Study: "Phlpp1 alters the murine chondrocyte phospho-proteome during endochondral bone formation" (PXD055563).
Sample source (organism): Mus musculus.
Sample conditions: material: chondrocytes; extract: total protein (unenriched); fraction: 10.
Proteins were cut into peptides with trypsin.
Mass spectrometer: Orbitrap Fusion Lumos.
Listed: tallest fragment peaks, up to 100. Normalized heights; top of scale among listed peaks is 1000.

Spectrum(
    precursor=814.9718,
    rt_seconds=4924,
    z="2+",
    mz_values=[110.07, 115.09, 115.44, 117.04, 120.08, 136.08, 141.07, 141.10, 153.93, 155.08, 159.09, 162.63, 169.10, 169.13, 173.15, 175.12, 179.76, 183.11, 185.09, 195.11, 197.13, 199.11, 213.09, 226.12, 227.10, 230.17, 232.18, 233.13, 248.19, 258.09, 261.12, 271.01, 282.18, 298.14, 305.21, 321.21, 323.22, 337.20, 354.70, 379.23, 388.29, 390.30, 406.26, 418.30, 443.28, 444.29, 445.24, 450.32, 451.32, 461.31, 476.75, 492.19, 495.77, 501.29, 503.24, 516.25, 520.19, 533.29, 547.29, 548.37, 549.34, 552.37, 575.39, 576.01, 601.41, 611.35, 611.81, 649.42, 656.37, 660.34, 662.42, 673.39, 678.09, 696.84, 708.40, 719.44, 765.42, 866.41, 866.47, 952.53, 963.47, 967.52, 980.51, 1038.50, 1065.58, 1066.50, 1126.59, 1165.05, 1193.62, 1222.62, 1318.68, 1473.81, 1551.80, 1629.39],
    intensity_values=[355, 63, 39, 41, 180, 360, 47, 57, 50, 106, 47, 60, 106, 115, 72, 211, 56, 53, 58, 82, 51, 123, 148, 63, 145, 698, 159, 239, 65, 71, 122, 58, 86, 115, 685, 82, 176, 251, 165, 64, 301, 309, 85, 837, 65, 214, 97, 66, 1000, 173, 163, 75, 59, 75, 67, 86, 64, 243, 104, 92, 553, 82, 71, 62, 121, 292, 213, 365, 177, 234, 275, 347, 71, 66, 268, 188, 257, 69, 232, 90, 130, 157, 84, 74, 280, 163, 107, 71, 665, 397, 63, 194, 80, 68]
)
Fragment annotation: y1 451.32, b1 418.30, whole tag 305.21, y8-H2O 1193.62, b2 549.34, y3 649.42, a1 390.30, b3 662.42, b4 719.44, y6 967.52, y2 552.37
Peptide call: (+304.21)-LMLGTC(+57.02)PTK(+304.21)
How sure: 99%
Other possibilities: none
Mods: a TMTpro tag on the N-terminus, carbamidomethylation on C6 and a TMTpro tag on K9
Chemical formula: C59[13C]14H127N13[15N]4O19S2
Theoretical neutral mass: 1627.9287 Da
Mass error: +0.2 ppm
Cleavages seen: 7 of 8
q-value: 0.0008
Protein: Inositol 1,4,5-trisphosphate-gated calcium channel ITPR3 (Itpr3, P70227)
Protein positions: 415-423
Protein's organism: Mus musculus
Order taken from the database: T5-C6